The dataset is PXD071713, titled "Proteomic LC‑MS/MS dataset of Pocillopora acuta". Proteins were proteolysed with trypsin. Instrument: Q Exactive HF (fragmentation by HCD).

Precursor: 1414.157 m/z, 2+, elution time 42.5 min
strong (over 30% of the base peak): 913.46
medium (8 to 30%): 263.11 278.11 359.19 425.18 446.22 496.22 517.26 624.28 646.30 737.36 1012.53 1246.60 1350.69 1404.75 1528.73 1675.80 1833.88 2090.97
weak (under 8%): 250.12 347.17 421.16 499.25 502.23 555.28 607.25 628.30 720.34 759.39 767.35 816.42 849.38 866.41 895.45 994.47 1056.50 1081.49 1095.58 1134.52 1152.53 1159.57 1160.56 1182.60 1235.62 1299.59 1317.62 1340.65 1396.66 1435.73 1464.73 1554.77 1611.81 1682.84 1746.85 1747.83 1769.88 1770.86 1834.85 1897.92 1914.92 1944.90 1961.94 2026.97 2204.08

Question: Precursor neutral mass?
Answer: Neutral mass = 2 × (m/z − 1.00728) = 2826.299 Da.

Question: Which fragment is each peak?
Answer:
- 250.12: a2
- 278.11: b2
- 347.17: int(FAQ)
- 359.19: y3
- 425.18: b3
- 446.22: y4
- 496.22: b4
- 499.25: y5-H2O
- 502.23: int(PASM[Oxidation]V)
- 517.26: y5
- 555.28: int(PGIEAS)
- 607.25: b5-NH3
- 624.28: b5
- 628.30: y6-H2O
- 646.30: y6
- 720.34: b6-NH3
- 737.36: b6
- 759.39: y7
- 816.42: y8
- 849.38: b7-NH3
- 866.41: b7
- 895.45: y9-H2O
- 913.46: y9
- 994.47: b8
- 1012.53: y10
- 1081.49: b9
- 1134.52: b10-H2O
- 1152.53: b10
- 1159.57: y11
- 1182.60: y12-CH4SO
- 1246.60: y12
- 1299.59: b11
- 1317.62: y13
- 1350.69: y14-CH4SO
- 1464.73: y15-CH4SO
- 1528.73: y15
- 1611.81: y16-CH4SO
- 1675.80: y16
- 1682.84: y17-CH4SO
- 1746.85: y17
- 1769.88: y18-CH4SO
- 1833.88: y18
- 1944.90: y19-NH3
- 1961.94: y19
- 2026.97: y20-CH4SO
- 2090.97: y20
- 2204.08: y21

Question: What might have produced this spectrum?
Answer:
#1 NYFAQIEQSAFNPASM[Oxidation]VPGIEASPDK	0.90

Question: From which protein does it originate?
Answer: Catalase (pdam_00001882, A0A3M6TQ00, Pocillopora damicornis), residues 344 to 369.

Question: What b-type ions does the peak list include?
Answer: b2, b3, b4, b5, b6, b7, b8, b9, b10 and b11.

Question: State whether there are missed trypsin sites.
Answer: Zero missed sites.